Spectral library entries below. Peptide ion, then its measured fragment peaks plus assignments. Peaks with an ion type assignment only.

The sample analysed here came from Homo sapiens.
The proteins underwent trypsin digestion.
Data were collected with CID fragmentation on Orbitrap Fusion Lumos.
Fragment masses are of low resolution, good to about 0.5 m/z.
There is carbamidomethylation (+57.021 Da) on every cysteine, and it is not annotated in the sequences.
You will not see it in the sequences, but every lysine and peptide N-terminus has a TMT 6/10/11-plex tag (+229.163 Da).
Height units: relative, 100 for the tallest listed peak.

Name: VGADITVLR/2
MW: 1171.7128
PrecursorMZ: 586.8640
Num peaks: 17
175.1 6 y1
271.2 5 y2-NH3
301.3 9 a1
329.2 13 b1
457.4 7 b3
488.3 3 y4
572.4 100 b4
577.9 31 precursor-H2O^2
601.5 94 y5
685.4 7 b5
716.4 4 y6
768.5 10 b6-H2O
786.6 17 b6
844.6 43 y8
867.6 6 b7-H2O
885.6 23 b7
998.7 26 b8
Chance of being right: 0.99

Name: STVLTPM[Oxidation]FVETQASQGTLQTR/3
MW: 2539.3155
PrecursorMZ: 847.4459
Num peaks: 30
276.2 22 y2
386.2 10 y3-H2O
404.2 37 y3
405.2 10 y3 iso1
517.4 45 y4 or b3
618.5 20 y5
630.5 43 b4
631.5 13 b4 iso1
657.3 14 y6-H2O
667.2 11 b10-H2O^2
675.4 76 y6
676.4 43 y6 iso1
731.5 100 b5
732.5 37 b5 iso1
803.5 26 y7
804.5 17 y7 iso1
817.2 19 b13-H2O^2
826.0 59 b13^2
869.6 10 b14^2
872.6 16 y8-H2O
873.4 10 y8-H2O iso1
890.6 51 y8
944.5 10 y9-NH3
961.7 37 y9
975.6 10 b7
1003.8 28 b17-H2O^2 or y18-H2O^2
1012.9 38 y18^2 or b17^2
1122.6 13 b8
1221.7 25 b9
1350.8 18 b10
Chance of being right: 0.99

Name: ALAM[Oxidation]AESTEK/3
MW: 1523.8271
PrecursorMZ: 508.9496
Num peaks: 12
352.2 13 b5^2
376.3 100 y1
416.8 94 b6^2
460.3 28 b7^2
503.0 73 precursor-H2O^3
505.4 23 y2
566.4 95 b9-H2O^2
575.3 43 b9^2
606.4 20 y3
632.3 17 b4
693.5 26 y4
832.5 24 b6
Chance of being right: 0.99

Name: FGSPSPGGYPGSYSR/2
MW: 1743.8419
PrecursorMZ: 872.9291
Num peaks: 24
349.3 6 a1
377.3 20 b1
434.3 18 b2
493.4 21 a3
503.3 5 b3-H2O
521.3 44 b3
649.3 13 y6-NH3
666.4 35 y6
677.5 10 a5
687.5 4 b5-H2O
705.5 39 b5
859.5 3 b7
864.0 31 precursor-H2O^2
916.6 12 b8
1040.6 53 y10
1051.6 19 a9
1079.7 58 b9
1127.6 10 y11
1224.7 100 y12
1225.8 5 y12 iso1
1311.7 16 y13
1320.8 5 b12
1368.8 50 y14
1570.8 9 b14
Chance of being right: 0.99

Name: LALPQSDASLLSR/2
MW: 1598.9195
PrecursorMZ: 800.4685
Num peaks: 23
343.3 19 b1
386.4 4 a2
414.4 41 b2
499.4 8 a3
527.5 53 b3
646.5 43 y6
752.5 4 b5
791.6 12 precursor-H2O^2
848.6 3 y8
954.7 30 b7
1025.7 3 b8
1055.7 3 y10-H2O
1073.7 100 y10
1074.6 5 y10 iso1
1094.7 3 b9-H2O
1112.7 3 b9
1186.7 17 y11
1207.8 2 b10-H2O
1225.8 4 b10
1257.8 32 y12
1258.7 2 y12 iso1
1338.9 4 b11
1425.9 5 b12
Chance of being right: 0.99